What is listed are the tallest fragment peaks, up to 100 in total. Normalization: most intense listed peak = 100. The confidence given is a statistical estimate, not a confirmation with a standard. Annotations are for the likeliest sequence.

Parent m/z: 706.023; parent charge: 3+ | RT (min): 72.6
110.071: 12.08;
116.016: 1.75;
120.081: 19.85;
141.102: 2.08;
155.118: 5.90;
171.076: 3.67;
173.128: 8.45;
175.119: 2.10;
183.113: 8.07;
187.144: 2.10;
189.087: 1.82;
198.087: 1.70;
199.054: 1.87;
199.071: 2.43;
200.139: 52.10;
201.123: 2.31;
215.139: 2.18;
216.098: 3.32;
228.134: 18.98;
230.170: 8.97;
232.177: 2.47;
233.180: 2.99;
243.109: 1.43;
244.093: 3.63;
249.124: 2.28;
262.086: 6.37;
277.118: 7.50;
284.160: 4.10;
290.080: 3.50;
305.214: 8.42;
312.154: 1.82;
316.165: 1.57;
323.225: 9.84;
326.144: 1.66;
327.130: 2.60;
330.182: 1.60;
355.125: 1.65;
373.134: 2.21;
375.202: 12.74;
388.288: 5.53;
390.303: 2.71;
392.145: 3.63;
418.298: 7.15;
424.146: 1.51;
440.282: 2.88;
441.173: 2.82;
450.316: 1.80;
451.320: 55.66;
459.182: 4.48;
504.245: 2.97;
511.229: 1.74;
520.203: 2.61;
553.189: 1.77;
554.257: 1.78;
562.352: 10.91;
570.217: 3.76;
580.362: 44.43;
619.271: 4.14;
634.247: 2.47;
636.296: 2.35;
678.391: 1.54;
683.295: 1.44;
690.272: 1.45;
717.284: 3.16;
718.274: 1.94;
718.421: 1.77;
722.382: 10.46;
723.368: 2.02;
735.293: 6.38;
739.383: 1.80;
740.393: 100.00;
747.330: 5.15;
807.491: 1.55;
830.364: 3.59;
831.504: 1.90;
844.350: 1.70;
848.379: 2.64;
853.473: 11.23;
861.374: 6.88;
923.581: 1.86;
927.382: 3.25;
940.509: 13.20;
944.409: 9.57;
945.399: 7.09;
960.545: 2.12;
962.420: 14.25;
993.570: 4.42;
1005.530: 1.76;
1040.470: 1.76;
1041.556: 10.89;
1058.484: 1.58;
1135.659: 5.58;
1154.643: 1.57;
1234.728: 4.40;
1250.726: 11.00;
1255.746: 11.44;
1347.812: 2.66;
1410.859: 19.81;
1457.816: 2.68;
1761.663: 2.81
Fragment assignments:
m/z 451.320: y1 +K[TMTpro]
m/z 580.362: y2 +E
m/z 740.393: y3 +C[Carbamidomethyl]
m/z 853.473: y4 +I
m/z 940.509: y5 +S
m/z 1041.556: y6 +T
m/z 1154.643: y7 +L
m/z 228.134: b2 +NL
m/z 375.202: b3 +F
m/z 504.245: b4 +E
m/z 619.271: b5 +D
m/z 747.330: b6 +Q
m/z 861.374: b7 +N
m/z 962.420: b8 +T
m/z 562.352: y2-H2O
m/z 722.382: y3-H2O
m/z 723.368: y3-NH3
m/z 844.350: b7-NH3
m/z 944.409: b8-H2O
m/z 945.399: b8-NH3
m/z 1058.484: b9-NH3
m/z 200.139: a2
m/z 171.076: int(TS-H2O)
m/z 173.128: int(SI-CO)
m/z 183.113: int(SI-H2O)
m/z 187.144: int(TL-CO)
m/z 189.087: int(TS)
m/z 198.087: int(NT-H2O)
m/z 201.123: int(SI)
m/z 215.139: int(TL)
m/z 216.098: int(NT)
m/z 243.109: int(QN)
m/z 244.093: int(DQ)
m/z 249.124: int(FE-CO)
m/z 262.086: int(C[Carbamidomethyl]E-CO)
m/z 277.118: int(FE)
m/z 290.080: int(C[Carbamidomethyl]E)
m/z 355.125: int(EDQ-H2O)
m/z 373.134: int(EDQ)
m/z 392.145: int(FED)
m/z 459.182: int(DQNT)
m/z 520.203: int(FEDQ)
m/z 120.081: imm. F
m/z 305.214: tag ion
Rank 1: NLFEDQNTLTSIC[Carbamidomethyl]EK[TMTpro], 99%
Mods: carbamidomethylation on C13 and a TMTpro tag on K15
Formula: C84[13C]7H147N21[15N]2O32S
Calculated mass: 2115.0479 Da
Matched intensity: 70%
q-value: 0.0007

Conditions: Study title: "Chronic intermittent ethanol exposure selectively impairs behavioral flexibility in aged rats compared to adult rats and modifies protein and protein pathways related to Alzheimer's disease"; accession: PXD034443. Organism: Rattus norvegicus. Sample details: material: hippocampus; time: young adult (8 weeks old at start); tmt mix: ethanol gavage and water gavage rats; fraction: 16. Peptides were produced with trypsin as the protease. The mass spectrometer was Q Exactive HF.